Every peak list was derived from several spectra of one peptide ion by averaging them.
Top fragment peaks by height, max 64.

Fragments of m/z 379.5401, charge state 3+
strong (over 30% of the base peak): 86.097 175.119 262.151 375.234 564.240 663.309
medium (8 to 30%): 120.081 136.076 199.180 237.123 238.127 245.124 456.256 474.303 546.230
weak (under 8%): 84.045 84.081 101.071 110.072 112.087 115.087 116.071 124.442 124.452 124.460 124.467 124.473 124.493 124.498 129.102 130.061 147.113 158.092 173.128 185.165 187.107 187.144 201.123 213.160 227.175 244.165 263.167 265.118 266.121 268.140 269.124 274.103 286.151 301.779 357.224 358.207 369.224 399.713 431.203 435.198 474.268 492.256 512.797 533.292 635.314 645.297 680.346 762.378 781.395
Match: ERYDVVISR
Confidence: 99%
Modifications: none
Calculated mass: 1135.5986 Da
Share of listed intensity explained: 70%
Assignments: imm. E-H2O (84.045), imm. L/I (86.097), imm. R-NH3 (112.087), imm. Y (136.076), y1-NH3 (158.092), IS-CO internal (173.128), y1 (175.119), VI-CO internal (185.165), IS internal (201.123), VI internal (213.160), y2-NH3 (245.124), y2 (262.151), b2-H2O (268.140), b2-NH3 (269.124), b2 (286.151), y3-H2O (357.224), y3-NH3 (358.207), y3 (375.234), b3-H2O (431.203), RYD internal (435.198), y4 (474.303), b4-H2O (546.230), b4 (564.240), a5 (635.314), b5-H2O (645.297), b5 (663.309), b6 (762.378)

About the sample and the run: In terms of species, the sample is from Escherichia coli. Fragmentation technique: HCD.